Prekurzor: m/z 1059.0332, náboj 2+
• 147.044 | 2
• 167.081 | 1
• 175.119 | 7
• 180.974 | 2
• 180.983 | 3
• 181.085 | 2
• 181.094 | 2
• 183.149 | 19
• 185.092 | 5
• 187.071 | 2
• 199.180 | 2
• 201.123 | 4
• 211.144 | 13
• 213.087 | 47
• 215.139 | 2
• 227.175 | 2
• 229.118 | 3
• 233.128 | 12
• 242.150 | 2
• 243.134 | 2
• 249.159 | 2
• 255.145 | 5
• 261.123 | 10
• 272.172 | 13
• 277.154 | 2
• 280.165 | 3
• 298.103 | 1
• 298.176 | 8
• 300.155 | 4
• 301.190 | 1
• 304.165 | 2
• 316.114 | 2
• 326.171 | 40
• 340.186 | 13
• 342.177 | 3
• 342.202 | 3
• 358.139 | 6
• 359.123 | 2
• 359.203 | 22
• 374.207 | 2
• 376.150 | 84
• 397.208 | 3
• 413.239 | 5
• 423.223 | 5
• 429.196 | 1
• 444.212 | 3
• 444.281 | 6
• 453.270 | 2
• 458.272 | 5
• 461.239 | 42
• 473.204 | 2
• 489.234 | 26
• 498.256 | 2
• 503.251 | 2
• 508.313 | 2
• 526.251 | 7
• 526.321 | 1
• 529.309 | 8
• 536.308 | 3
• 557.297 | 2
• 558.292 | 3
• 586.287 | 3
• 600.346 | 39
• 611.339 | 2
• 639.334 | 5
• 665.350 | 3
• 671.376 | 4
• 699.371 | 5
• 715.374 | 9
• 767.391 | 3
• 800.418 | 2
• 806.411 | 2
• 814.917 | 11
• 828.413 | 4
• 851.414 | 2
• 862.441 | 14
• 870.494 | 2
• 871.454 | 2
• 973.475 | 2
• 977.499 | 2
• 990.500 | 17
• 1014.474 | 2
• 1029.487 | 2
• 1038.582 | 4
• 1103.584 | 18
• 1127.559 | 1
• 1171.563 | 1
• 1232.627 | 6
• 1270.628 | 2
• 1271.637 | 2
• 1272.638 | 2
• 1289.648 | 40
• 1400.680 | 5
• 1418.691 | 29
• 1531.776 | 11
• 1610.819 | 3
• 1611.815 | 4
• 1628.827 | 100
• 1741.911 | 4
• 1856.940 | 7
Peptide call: YPDLPIEGELQFDAAVSPR
Chance of being right: 99%
Other candidates: none in contention
PTMs: none; Chemical formula: C96H145N23O31; Calculated mass: 2116.0477 Da; Error: +2.0 ppm; Bonds covered: 18 of 18; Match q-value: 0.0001; Protein's organism: Roseburia intestinalis; Observed mass: 2116.052 Da; Order not fixed by the main ion series: none
Assignments: {"internal SP-H2O": 167.081, "y1+": 175.119, "internal LP-CO": 183.149, "internal SP": 185.092, "internal EG": 187.071, "internal DL-CO": 201.123, "internal LP": 211.144, "internal PD": 213.087, "internal IE-CO": 215.139, "internal DL": 229.118, "a2+": 233.128, "internal LQ": 242.150, "internal IE": 243.134, "y2-NH3+": 255.145, "b2+": 261.123, "y2+": 272.172, "internal EGE-H2O": 298.103, "internal IEG": 300.155, "internal EGE": 316.114, "internal PDL": 326.171, "internal PIE": 340.186, "y3-NH3+": 342.177, "b3-H2O+": 358.139, "y3+": 359.203, "b3+": 376.150, "internal PIEG": 397.208, "internal PDLP": 423.223, "internal IEGE": 429.196, "internal LPIE": 453.270, "y4+": 458.272, "a4+": 461.239, "b4+": 489.234, "internal PIEGE": 526.251, "y5+": 529.309, "internal PDLPI": 536.308, "a5+": 558.292, "b5+": 586.287, "y6+": 600.346, "internal PIEGEL": 639.334, "internal PDLPIE": 665.350, "a6+": 671.376, "b6+": 699.371, "y7+": 715.374, "a7+": 800.418, "y15-NH3++": 806.411, "y15++": 814.917, "b7+": 828.413, "y8+": 862.441, "y16++": 871.454, "y9-NH3+": 973.475, "y18++": 977.499, "y9+": 990.500, "b9+": 1014.474, "y10+": 1103.584, "b10+": 1127.559, "y11+": 1232.627, "y12-H2O+": 1271.637, "y12-H2O+ M+1": 1272.638, "y12+": 1289.648, "y13-H2O+": 1400.680, "y13+": 1418.691, "y14+": 1531.776, "y15-H2O+": 1610.819, "y15-NH3+": 1611.815, "y15+": 1628.827, "y16+": 1741.911, "y17+": 1856.940}

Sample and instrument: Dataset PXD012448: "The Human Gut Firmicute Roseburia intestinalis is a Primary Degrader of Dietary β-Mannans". The sample derives from Roseburia intestinalis L1-82. Conditions of this sample: strain: L1-82; genome: PRJNA30005; medium: YCFA with 0.5% glucose; time: mid-exponential phase. The peptides result from digestion with trypsin. The mass spectrometer used was Q Exactive, with HCD as the fragmentation method.